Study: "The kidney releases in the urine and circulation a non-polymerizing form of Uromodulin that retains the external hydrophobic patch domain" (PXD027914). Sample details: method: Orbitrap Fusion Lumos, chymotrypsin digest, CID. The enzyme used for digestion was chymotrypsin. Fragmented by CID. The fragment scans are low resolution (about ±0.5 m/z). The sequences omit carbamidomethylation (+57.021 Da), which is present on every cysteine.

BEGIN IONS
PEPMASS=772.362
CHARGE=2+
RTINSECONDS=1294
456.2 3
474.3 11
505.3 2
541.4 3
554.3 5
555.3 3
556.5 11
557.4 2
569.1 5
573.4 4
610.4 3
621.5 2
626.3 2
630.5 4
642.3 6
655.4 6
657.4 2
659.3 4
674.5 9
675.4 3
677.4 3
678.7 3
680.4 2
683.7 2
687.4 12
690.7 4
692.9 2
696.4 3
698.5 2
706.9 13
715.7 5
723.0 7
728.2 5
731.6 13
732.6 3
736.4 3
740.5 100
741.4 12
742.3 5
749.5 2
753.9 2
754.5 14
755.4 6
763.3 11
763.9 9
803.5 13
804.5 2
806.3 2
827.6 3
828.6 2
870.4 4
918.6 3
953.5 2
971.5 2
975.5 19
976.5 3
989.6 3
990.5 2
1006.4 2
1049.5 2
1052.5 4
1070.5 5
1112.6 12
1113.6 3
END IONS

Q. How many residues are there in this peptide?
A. Length: 14 residues.

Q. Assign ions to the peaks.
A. 474.3 -> y4; 573.4 -> y5; 674.5 -> y6; 803.5 -> y7; 918.6 -> y8; 975.5 -> y9; 1112.6 -> y10; 687.4 -> y12^2; 626.3 -> b6; 741.4 -> b7; 870.4 -> b8; 1070.5 -> b10; 706.9 -> b13^2; 456.2 -> y4-18; 953.5 -> b9-18; 1052.5 -> b10-18; 763.3 -> p-18^2; 675.4 -> y6 13C; 742.3 -> b7 13C; 804.5 -> y7 13C; 976.5 -> y9 13C; 1113.6 -> y10 13C

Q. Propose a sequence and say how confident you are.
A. VANM[+15.9949]HGDETVGREL, confident, 99%

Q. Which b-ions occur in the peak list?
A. b6, b7, b8, b10 and b13.

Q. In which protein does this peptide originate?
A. Carboxypeptidase M (CPM, P14384), residues 79 to 92.

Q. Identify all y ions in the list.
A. y4, y5, y6, y7, y8, y9, y10 and y12.